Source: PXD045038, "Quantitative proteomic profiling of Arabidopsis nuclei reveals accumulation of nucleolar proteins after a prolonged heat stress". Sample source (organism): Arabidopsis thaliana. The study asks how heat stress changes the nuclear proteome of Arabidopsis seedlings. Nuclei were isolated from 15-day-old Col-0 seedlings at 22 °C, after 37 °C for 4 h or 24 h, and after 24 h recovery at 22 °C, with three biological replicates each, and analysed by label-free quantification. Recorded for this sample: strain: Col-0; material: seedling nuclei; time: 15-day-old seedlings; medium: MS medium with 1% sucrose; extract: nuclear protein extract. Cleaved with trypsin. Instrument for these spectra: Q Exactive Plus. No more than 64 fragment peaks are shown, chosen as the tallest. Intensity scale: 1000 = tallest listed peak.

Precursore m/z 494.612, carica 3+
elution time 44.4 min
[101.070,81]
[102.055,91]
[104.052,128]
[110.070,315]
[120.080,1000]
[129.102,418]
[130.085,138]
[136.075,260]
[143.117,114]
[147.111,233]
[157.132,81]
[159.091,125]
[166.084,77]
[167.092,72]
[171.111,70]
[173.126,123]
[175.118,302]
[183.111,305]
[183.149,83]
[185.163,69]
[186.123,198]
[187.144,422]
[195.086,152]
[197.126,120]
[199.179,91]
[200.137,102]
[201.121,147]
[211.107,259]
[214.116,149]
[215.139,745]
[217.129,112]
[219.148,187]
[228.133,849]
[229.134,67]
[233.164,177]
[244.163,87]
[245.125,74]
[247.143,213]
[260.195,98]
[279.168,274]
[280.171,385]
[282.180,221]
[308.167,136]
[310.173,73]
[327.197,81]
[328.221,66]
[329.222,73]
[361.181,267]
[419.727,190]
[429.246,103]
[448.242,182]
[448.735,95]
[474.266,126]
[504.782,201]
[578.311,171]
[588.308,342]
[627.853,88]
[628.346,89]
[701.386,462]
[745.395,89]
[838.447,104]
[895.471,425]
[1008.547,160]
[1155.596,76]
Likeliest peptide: LNVFLGHLNLGER
Confidence in the match: 0.99
Formula: C67H108N20O18
Matched intensity: 55%
Backbone bonds with an ion: 10 of 12
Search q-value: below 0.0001
Observed mass: 1480.814 Da
Residues the ladder does not order: L1-N2, G11-E12
What each peak is:
y1	175.12
y3	361.18
y5	588.31
y6	701.39
y7	838.45
y7++	419.73
y8	895.47
y8++	448.24
y10++	578.31
y11++	627.85
b2	228.13
b3	327.20
b4	474.27
b9	1008.55
b9++	504.78
b2-NH3	211.11
b3-NH3	310.17
a2	200.14
LG-CO internal	143.12
GH-CO internal	167.09
LG internal	171.11
NV-CO internal	186.12
GH internal	195.09
NV internal	214.12
VF-CO internal	219.15
VF internal	247.14
LGH internal	308.17
imm(E)	102.06
imm(H)	110.07
imm(F)	120.08